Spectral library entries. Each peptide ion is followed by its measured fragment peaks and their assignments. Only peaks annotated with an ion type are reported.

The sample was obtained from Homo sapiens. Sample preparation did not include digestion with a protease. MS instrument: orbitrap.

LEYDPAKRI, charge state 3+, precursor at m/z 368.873
> 84.081=1 = Imm-K-17
> 86.097=54 = Imm-L/I
> 102.056=4 = Imm-E
> 136.076=8 = Imm-Y
> 141.102=1 = PA-28 internal
> 169.098=1 = PA internal
> 215.140=12 = a2
> 243.134=5 = b2
> 251.103=4 = YD-28 internal
> 279.098=4 = YD internal
> 288.204=2 = y2
> 416.301=5 = y3
> 487.335=11 = y4
> 567.363=2 = y5-17
> 584.389=100 = y5
> 699.417=13 = y6
> 862.479=8 = y7
> 973.507=19 = b8
> 991.519=9 = y8
Certainty: confident

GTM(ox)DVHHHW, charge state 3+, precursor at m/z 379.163
> 110.072=100 = Imm-H
> 131.082=41 = a2
> 141.066=8 = b2-18
> 159.077=22 = b2
> 159.092=76 = Imm-W
> 205.097=19 = y1
> 237.133=6 = VH internal
> 247.131=8 = HH-28 internal
> 263.069=10 = M(ox)D internal
> 275.126=29 = HH internal
> 324.147=3 = y2-18
> 342.156=28 = y2
> 362.139=3 = M(ox)DV internal
> 373.162=13 = prec-18^3
> 374.194=5 = VHH internal
> 403.128=6 = b4-18
> 415.688=13 = y6^2
> 479.216=18 = y3
> 480.209=5 = y7-18^2
> 499.200=4 = M(ox)DVH internal
> 616.276=36 = y4
> 715.341=31 = y5
> 776.323=3 = b7-18
> 830.376=4 = y6
> 977.403=47 = y7
Certainty: confident